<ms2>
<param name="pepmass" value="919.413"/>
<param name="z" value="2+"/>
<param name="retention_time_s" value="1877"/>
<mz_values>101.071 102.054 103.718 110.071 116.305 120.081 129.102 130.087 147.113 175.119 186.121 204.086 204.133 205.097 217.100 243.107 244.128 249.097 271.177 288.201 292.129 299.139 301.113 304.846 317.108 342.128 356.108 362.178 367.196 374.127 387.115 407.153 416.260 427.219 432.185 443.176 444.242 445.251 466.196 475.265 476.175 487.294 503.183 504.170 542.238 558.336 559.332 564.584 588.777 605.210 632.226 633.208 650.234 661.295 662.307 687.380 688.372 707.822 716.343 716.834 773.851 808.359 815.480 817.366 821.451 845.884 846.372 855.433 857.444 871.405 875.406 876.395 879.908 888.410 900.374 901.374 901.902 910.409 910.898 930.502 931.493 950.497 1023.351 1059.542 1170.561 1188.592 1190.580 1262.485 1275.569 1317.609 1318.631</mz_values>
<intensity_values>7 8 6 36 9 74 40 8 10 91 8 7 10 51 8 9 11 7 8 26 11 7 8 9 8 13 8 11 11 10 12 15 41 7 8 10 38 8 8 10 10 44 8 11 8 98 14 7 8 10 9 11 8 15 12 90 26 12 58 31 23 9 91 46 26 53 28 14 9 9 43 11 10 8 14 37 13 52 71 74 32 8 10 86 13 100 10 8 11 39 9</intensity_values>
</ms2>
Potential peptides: {"FGSDNEEEDKEAAQLR": "almost certain"}
Chemical formula: C75H116N22O32
Backbone bonds with an ion: 15 of 15
Neutral mass: 1836.811 Da
Order taken from the database: none
Peak assignments: y10 1188.592, y5 558.336, y7 815.480, y1 175.119, y6 687.380, y9 1059.542, immonium F 120.081, y8 930.502, prec-NH3++ 910.898, y12++ 716.343, y15++ 845.884, prec-H2O++ 910.409, b2 205.097, y14++ 817.366, y4 487.294, y3 416.260, y11 1317.609, y2 288.201, y13++ 773.851, b4 407.153, y10-H2O 1170.561, y12-NH3++ 707.822, b6-NH3 633.208, b5-NH3 504.170, internal DK 244.128, b3 292.129, b9 1023.351, internal GSDN 374.127, b6-H2O 632.226, y14-H2O++ 808.359, b5-H2O 503.183, internal SDN 317.108, b6 650.234, b11-H2O 1262.485, y2-NH3 271.177, immonium E 102.054, immonium Q 101.071

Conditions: The sample was taken from Homo sapiens. Conditions of this sample: material: liver tissue; method: LC-MS/MS, Q Exactive HF. Precursor fragmentation: HCD.